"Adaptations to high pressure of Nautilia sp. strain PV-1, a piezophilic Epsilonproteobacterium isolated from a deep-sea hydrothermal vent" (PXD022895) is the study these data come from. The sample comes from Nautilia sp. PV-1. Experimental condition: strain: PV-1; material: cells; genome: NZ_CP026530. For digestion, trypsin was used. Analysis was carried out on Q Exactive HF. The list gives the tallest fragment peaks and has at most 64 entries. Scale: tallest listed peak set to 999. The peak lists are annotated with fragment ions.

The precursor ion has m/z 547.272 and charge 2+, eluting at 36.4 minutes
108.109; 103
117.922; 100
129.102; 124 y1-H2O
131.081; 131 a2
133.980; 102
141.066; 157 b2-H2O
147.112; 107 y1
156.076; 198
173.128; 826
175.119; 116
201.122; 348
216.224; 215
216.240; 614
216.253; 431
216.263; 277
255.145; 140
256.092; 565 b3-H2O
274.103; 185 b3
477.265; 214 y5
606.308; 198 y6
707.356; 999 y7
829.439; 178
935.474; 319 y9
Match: GTDITEGSSVK
Certainty: high
Formula: C44H76N12O20
Share of listed intensity explained: 45%
Backbone bonds with an ion: 6 of 10
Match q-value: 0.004
Protein: ATP synthase subunit alpha (atpA, B9L7Y5)
Position in protein: 76-86
Order not fixed by the main ion series: G1-T2, G7-V10